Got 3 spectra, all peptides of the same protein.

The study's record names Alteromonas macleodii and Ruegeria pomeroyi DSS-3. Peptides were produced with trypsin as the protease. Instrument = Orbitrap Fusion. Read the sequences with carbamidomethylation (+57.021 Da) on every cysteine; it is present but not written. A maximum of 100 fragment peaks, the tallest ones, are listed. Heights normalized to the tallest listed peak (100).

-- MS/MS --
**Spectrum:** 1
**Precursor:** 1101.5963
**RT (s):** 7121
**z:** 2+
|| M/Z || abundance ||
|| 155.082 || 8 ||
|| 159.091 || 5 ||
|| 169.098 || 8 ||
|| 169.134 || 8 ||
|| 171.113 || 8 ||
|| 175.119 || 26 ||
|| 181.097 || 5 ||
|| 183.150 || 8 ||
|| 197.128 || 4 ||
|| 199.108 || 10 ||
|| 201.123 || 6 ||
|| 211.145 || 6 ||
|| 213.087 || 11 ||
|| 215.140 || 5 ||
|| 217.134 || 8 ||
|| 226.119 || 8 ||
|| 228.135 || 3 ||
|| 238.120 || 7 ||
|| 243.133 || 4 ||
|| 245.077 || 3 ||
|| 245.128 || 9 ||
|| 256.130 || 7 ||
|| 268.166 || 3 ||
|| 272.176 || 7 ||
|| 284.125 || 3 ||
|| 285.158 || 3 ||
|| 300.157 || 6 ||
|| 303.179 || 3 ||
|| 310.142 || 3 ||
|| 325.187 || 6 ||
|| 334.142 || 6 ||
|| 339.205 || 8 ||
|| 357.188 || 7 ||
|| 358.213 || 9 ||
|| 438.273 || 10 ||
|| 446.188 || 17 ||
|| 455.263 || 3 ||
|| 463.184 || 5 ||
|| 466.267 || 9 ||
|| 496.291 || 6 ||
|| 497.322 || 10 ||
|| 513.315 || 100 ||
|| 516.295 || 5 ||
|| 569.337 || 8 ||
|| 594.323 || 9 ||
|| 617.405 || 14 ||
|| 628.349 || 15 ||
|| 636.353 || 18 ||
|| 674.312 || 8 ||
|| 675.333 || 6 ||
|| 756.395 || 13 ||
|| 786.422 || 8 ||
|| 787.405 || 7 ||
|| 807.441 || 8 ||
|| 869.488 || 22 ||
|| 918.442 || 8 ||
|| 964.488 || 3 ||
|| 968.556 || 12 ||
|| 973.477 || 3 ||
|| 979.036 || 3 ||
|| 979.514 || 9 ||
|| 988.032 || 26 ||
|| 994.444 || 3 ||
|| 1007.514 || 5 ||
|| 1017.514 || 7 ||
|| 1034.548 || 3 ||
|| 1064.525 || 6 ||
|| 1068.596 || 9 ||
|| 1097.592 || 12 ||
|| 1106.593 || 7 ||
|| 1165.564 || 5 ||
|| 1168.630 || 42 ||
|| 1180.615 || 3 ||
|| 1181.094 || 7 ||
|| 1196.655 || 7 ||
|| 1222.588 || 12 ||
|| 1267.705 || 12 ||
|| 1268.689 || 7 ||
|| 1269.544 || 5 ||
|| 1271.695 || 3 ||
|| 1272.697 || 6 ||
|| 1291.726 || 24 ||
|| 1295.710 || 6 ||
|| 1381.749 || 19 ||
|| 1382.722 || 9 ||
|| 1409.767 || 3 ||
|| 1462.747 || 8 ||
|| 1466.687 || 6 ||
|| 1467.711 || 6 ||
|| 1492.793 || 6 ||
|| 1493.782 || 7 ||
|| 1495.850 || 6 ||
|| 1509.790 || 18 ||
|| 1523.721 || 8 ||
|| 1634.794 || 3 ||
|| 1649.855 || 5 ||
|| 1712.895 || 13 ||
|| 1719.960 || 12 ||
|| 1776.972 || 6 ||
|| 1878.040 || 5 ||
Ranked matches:
  AGVPTGPIQNVAEVLQDPQIR [high]
Fragment assignments:
155.082	internal GP
169.134	internal VP-28
171.113	internal VA
175.119	y1
181.097	internal PT-18
183.150	internal PI-28
197.128	internal VP
199.108	internal PT
211.145	internal PI
213.087	internal DP
226.119	internal PQ
228.135	b3
238.120	internal PTG-18
256.130	internal PTG
268.166	internal GPI
285.158	internal NVA
300.157	internal VAE
325.187	b4
339.205	internal PIQ
455.263	internal IQNV
466.267	internal PTGPI
496.291	y4-17
513.315	y4
594.323	internal PTGPIQ
628.349	y5
756.395	y6
869.488	y7
968.556	y8
979.036	y18-18(2+)
979.514	y18-17(2+)
988.032	y18(2+)
1034.548	b11
1097.592	y9
1168.630	y10
1267.705	y11
1381.749	y12
1492.793	y13-17
1509.790	y13
1719.960	y15
1776.972	y16
1878.040	y17

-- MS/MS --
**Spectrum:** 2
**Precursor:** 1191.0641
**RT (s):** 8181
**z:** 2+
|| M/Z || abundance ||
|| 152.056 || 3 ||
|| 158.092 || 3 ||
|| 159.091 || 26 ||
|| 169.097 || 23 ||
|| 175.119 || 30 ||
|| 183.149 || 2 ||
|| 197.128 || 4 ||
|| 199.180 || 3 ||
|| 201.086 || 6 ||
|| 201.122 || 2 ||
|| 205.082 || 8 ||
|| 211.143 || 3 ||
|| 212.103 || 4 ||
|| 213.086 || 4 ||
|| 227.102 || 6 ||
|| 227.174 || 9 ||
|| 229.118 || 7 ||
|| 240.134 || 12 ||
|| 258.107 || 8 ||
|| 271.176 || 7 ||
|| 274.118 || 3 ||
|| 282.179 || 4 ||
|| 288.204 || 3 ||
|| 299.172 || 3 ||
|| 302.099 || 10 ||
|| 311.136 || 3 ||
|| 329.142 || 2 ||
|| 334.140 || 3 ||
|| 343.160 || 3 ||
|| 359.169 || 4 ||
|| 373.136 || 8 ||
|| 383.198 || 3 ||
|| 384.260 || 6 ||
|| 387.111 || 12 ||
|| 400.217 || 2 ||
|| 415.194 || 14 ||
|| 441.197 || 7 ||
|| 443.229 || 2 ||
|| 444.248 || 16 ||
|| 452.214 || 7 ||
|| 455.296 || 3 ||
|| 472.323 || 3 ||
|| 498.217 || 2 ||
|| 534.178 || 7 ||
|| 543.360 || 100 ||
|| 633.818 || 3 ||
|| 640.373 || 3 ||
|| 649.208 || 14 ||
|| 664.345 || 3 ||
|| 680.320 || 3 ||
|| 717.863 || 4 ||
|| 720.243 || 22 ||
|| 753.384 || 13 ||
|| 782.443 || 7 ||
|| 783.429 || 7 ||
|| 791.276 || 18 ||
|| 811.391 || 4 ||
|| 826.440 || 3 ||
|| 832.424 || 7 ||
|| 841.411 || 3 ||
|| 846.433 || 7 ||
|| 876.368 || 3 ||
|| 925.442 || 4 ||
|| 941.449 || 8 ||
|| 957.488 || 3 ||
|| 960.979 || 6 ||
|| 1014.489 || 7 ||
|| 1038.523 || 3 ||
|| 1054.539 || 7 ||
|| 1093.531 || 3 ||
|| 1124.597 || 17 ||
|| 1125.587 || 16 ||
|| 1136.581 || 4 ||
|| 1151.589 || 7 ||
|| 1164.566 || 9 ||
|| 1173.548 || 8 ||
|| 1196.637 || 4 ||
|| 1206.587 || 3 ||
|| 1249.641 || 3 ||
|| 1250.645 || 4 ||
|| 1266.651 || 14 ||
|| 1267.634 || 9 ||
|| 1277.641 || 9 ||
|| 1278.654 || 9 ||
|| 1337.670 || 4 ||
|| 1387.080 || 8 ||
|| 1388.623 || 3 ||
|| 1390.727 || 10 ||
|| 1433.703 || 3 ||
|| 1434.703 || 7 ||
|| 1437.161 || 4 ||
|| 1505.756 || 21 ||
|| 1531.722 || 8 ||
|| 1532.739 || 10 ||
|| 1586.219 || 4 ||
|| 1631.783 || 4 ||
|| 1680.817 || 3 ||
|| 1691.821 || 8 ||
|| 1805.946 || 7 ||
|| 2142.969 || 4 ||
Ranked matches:
  APAPDLDADRAAILDWLDEGAAD [high]
Fragment assignments:
159.091	immonium W
169.097	b2
205.082	y2
240.134	b3
258.107	y3-18
302.099	internal DAD
373.136	internal DEGA
415.194	internal LDW
441.197	internal PDLD
452.214	b5
680.320	b7
753.384	b15(2+)
846.433	b16(2+)
876.368	y8
1093.531	b11
1164.566	b12
1277.641	b13
1278.654	b13 13C
1390.727	b14
1505.756	b15
1691.821	b16

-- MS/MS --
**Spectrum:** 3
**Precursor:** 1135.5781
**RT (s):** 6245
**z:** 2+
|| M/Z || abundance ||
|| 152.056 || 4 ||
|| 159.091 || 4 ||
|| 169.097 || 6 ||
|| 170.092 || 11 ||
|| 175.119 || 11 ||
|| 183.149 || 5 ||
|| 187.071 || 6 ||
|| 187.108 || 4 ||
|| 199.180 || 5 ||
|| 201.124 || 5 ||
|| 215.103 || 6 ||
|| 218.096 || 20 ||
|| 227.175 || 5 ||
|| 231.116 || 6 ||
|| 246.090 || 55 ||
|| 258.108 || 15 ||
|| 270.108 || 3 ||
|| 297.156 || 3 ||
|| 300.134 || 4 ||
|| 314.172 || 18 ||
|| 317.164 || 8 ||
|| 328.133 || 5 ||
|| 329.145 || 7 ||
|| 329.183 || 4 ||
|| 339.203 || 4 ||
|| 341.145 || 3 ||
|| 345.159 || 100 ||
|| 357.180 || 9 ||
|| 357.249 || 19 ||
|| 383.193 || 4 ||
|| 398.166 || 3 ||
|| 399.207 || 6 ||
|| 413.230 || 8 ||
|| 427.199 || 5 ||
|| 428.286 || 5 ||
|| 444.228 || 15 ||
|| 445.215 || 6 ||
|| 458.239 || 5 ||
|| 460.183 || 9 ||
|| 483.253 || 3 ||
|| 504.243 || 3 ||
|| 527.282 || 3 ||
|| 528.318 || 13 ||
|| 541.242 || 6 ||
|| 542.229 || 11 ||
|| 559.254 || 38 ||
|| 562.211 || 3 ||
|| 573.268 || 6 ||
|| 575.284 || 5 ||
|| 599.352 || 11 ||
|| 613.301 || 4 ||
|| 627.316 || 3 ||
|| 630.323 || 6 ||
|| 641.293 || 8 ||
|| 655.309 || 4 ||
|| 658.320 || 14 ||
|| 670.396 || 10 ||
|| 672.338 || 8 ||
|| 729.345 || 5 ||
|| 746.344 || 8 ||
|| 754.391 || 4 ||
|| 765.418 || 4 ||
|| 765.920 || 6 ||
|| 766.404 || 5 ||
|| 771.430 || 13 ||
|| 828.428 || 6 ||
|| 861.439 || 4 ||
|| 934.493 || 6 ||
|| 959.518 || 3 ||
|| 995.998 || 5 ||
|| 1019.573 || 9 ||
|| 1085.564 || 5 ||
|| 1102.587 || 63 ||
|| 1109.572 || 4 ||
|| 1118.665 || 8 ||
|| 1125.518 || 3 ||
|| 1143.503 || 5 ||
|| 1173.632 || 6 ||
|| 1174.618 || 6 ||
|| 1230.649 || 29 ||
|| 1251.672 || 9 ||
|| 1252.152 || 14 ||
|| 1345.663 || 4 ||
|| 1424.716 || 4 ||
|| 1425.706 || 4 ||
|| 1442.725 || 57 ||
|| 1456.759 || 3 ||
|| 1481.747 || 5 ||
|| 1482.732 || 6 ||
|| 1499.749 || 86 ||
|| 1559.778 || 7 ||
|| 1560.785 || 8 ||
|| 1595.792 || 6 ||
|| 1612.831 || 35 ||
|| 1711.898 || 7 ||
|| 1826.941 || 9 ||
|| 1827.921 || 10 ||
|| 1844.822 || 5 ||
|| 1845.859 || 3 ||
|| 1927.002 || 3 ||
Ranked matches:
  NMVVDVLGPDGAPAYTAAGNPIK [high]
Fragment assignments:
169.097	internal AP
187.108	internal VD-28
215.103	internal VD
218.096	a2
231.116	internal MV
246.090	b2
270.108	internal GPD
297.156	internal GAPA
314.172	internal VVD
317.164	a3
328.133	b3-17
341.145	internal PDGA
345.159	b3
357.249	y3
383.193	internal LGPD
427.199	b4-17
444.228	b4
504.243	internal PAYTA
528.318	y5
541.242	b5-18
542.229	b5-17
559.254	b5
575.284	internal PAYTAA
599.352	y6
630.323	a6
641.293	b6-17
658.320	b6
670.396	y7
771.430	y8
828.428	b8
934.493	y9
1085.564	y11-17
1102.587	y11
1173.632	y12
1230.649	y13
1345.663	y14
1424.716	y15-18
1425.706	y15-17
1442.725	y15
1481.747	y16-18
1482.732	y16-17
1595.792	y17-17
1612.831	y17
1711.898	y18
1826.941	y19

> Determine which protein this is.
CaiB/BaiF family protein (SPO2040, Q5LRT4, Ruegeria pomeroyi).

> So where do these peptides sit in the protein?
AGVPTGPIQNVAEVLQDPQIR (307-327), NMVVDVLGPDGAPAYTAAGNPIK (330-352), APAPDLDADRAAILDWLDEGAAD (363-385).

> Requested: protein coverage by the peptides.
67 of 385 residues; coverage 17%.